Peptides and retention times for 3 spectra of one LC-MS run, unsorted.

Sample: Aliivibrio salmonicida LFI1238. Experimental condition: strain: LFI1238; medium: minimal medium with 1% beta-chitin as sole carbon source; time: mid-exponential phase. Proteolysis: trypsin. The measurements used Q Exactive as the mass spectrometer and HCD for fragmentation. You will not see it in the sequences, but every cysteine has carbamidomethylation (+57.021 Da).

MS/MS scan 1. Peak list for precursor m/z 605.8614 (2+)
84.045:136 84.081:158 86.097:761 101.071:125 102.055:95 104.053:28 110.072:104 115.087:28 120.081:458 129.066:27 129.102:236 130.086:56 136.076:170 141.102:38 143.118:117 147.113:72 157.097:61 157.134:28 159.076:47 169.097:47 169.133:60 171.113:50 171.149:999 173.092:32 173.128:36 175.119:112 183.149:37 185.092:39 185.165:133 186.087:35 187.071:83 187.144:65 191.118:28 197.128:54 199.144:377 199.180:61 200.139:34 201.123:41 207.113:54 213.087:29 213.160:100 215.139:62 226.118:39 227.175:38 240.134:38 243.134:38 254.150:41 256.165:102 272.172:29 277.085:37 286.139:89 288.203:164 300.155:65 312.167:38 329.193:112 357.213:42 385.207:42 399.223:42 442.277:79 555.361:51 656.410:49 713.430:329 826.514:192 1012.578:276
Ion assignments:
175.119	y1
272.172	y2
329.193	y3
442.277	y4
555.361	y5
656.410	y6
713.430	y7
826.514	y8
1012.578	y10
199.144	b2
256.165	b3
385.207	b4
312.167	y3-NH3
171.149	a2
357.213	a4
129.102	VG-CO internal
143.118	LG-CO internal
157.097	VG internal
159.076	GT internal
171.113	LG internal
187.071	GQ[+0.9840] internal
187.144	TI-CO internal
197.128	TI-H2O internal
199.180	IL-CO internal
215.139	TI internal
227.175	IL internal
243.134	Q[+0.9840]L internal
286.139	VGQ[+0.9840] internal
300.155	GQ[+0.9840]L internal
399.223	VGQ[+0.9840]L internal
86.097	immonium L/I
Candidate peptides:
- VVGQ[+0.9840]LGTILGPR, secure, 99%
Recorded at 37.2 min

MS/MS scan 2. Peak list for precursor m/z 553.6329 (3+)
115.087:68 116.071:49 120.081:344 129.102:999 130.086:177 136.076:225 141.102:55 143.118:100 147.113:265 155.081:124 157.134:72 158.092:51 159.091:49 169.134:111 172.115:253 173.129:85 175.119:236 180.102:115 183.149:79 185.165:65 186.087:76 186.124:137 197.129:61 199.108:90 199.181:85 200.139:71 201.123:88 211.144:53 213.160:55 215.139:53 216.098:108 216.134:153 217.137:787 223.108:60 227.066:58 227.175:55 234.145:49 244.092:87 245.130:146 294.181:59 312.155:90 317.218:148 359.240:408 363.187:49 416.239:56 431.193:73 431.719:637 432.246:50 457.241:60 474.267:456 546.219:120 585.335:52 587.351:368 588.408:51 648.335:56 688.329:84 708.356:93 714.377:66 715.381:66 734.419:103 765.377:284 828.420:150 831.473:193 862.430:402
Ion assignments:
175.119	y1
359.240	y3
474.267	y4
587.351	y5
294.181	y5^2+
734.419	y6
831.473	y7
416.239	y7^2+
200.139	b2
585.335	b6
828.420	b8
158.092	y1-NH3
457.241	y4-NH3
120.081	b3-H2O^2+
Candidate peptides:
- AKGQSLQDPFLN[+0.9840]ALR, secure, 99%
Recorded at 32.6 min

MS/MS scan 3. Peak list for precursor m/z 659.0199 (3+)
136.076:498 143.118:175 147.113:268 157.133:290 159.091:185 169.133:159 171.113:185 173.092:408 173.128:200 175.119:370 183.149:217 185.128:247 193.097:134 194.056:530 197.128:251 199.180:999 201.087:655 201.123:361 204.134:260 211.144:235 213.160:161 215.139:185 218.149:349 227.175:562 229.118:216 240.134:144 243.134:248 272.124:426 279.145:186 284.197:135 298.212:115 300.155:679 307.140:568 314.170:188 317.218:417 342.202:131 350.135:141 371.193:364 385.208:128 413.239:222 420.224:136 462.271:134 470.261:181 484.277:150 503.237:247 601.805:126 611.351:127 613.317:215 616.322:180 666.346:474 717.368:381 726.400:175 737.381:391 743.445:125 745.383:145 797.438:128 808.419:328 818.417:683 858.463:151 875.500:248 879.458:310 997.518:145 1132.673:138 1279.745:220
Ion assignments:
147.113	y1
204.134	y2
317.218	y3
666.346	y6
737.381	y7
808.419	y8
879.458	y9
201.087	b2
272.124	b3
385.208	b4
613.317	b6
726.400	b7
797.438	b8
997.518	b10
616.322	y13-H2O^2+
173.092	a2
284.197	VIA internal
300.155	EAV internal
314.170	EAL internal
342.202	LEV internal
350.135	GYE internal
371.193	AEAV internal
413.239	ALEV internal
136.076	immonium Y
Candidate peptides:
- AEALEVIAEAVAAAGYELGK, secure, 98%
Recorded at 74.1 min